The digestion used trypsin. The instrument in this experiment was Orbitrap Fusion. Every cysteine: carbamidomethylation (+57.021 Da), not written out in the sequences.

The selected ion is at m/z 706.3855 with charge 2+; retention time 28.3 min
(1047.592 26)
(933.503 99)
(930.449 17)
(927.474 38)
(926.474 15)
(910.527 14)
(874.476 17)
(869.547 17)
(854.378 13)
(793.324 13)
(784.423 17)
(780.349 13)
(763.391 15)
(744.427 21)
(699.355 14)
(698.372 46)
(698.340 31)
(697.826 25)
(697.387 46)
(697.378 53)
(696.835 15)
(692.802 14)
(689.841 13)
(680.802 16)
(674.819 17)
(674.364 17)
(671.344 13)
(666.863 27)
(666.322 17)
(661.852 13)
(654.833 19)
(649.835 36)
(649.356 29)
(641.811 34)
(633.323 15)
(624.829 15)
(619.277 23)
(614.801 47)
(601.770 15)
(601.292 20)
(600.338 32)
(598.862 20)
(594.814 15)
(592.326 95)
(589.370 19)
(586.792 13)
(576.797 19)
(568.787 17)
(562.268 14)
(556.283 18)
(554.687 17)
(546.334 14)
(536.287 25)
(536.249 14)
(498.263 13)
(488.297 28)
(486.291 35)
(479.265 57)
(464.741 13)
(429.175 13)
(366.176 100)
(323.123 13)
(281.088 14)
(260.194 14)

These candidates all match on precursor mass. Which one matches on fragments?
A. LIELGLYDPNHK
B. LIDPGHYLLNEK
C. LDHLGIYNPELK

Choice C, LDHLGIYNPELK.

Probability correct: 0.90
Annotation: y2 (260.194) | b3 (366.176) | b4 (479.265) | y4 (486.291) | b5 (536.287) | b10^2+ (576.797) | y10^2+ (592.326) | y5 (600.338) | b11^2+ (633.323) | b6 (649.356) | y11^2+ (649.835) | precursor-H2O^2+ (697.378) | y6 (763.391) | b8 (926.474) | y8 (933.503)